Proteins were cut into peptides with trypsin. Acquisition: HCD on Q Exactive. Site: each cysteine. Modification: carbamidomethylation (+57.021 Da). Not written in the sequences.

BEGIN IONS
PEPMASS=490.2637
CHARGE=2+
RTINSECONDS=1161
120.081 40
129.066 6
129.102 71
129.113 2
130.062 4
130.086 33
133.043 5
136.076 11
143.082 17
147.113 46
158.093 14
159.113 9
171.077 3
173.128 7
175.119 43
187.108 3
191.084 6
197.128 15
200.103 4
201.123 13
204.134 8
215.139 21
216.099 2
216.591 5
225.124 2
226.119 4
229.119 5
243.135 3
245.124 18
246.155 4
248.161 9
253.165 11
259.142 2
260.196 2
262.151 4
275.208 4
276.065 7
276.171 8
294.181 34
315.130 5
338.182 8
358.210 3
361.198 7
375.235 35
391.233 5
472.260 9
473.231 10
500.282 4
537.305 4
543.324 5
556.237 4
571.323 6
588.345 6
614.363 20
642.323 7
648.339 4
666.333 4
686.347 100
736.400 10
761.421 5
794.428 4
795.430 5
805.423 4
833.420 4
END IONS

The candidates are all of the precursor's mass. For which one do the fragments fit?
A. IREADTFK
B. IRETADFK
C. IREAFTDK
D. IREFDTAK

B
How many b and y ions does each candidate match? 4 for A, 6 for B, 2 for C and 2 for D.

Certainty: highly likely, 95%
Identified fragments: 147.113 (y1), 294.181 (y2), 500.282 (b4), 571.323 (b5), 686.347 (b6), 833.420 (b7), 129.102 (y1-H2O), 130.086 (y1-NH3), 276.171 (y2-H2O), 253.165 (b2-NH3), 543.324 (a5), 805.423 (a7), 120.081 (immonium F), 129.113 (immonium R)